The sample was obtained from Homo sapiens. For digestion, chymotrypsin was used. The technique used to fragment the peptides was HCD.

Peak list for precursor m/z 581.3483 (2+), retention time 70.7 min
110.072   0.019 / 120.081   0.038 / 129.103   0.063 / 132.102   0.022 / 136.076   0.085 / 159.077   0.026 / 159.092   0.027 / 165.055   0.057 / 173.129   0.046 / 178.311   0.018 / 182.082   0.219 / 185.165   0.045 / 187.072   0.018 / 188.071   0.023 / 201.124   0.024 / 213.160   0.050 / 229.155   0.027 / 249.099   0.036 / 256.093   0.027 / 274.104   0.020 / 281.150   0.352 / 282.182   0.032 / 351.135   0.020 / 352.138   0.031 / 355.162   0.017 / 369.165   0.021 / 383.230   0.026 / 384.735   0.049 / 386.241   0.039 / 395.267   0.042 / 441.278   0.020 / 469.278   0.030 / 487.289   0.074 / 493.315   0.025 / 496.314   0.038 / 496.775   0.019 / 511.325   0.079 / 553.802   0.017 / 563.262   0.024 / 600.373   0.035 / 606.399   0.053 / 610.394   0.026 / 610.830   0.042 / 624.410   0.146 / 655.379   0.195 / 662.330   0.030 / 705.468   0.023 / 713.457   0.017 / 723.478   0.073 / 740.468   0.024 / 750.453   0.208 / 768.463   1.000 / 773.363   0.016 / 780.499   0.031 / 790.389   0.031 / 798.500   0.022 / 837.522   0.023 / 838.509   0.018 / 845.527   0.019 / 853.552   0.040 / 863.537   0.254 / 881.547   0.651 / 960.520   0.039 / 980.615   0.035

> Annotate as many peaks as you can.
y1 +Y 182.082 | y2 +V 281.150 | b2 +AS 159.077 | b4 +VK 386.241 | b5 +T 487.289 | b7 +PA 655.379 | b8 +L 768.463 | b8^2+ 384.735 | b9 +I 881.547 | b9^2+ 441.278 | b10 +V 980.615 | b5-H2O 469.278 | b8-H2O 750.453 | b9-H2O 863.537 | a8 740.468 | a9 853.552 | int(IV-CO) 185.165 | int(IV) 213.160 | int(PAL) 282.182 | int(TPAL) 383.230 | int(PALI) 395.267 | Imm-Y 136.076

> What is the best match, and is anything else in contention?
  ASVKTPALIVY: 99%

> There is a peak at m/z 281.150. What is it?
m/z 281.150 is identified as y2, representing the last 2 residues (VY), charge 1+.

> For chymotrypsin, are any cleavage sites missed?
Missed after L8; count 1.

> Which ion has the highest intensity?
At m/z 768.463 the ion is b8, which denotes the first 8 residues (ASVKTPAL), charge 1+.